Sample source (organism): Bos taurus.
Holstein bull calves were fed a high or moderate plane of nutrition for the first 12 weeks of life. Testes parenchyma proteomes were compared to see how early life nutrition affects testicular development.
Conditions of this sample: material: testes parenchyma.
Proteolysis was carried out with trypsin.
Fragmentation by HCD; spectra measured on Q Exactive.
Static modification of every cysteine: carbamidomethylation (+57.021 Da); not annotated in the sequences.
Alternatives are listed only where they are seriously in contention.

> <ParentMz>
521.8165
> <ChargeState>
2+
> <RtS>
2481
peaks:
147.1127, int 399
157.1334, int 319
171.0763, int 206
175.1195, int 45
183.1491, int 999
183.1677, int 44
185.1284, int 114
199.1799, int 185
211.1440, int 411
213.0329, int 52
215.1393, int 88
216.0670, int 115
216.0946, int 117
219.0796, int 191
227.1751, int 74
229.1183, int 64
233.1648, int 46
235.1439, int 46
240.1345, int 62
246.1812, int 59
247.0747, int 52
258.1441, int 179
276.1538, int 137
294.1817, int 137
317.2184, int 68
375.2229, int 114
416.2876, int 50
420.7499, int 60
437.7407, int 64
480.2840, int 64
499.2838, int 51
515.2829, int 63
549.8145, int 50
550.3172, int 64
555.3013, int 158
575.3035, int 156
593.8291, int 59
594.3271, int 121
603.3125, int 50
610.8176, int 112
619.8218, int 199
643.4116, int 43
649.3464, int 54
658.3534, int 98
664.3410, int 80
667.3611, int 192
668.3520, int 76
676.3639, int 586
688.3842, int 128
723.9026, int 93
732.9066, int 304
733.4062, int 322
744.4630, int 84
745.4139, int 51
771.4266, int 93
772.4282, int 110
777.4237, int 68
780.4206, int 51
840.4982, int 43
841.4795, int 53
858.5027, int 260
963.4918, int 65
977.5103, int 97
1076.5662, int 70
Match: AINTQVVAVK (confidence 99%)
Elemental formula: C46H83N13O14
Calculated monoisotopic mass: 1041.6182 Da
Mass error: +0.2 ppm
Explained intensity: 19%
Bonds covered: 7 of 9
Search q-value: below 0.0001
Protein: Huntingtin-interacting protein 1 (HIP1, F1MWF0)
Order taken from the database: A1-I2, Q5-V6
Peak identities: 147.11: y1 | 246.18: y2 | 317.22: y3 | 416.29: y4 | 643.41: y6 | 744.46: y7 | 858.50: y8 | 185.13: b2 | 840.50: y8-18 | 841.48: y8-17 | 420.75: y8-18(2+) | 780.42: b8-17 | 157.13: a2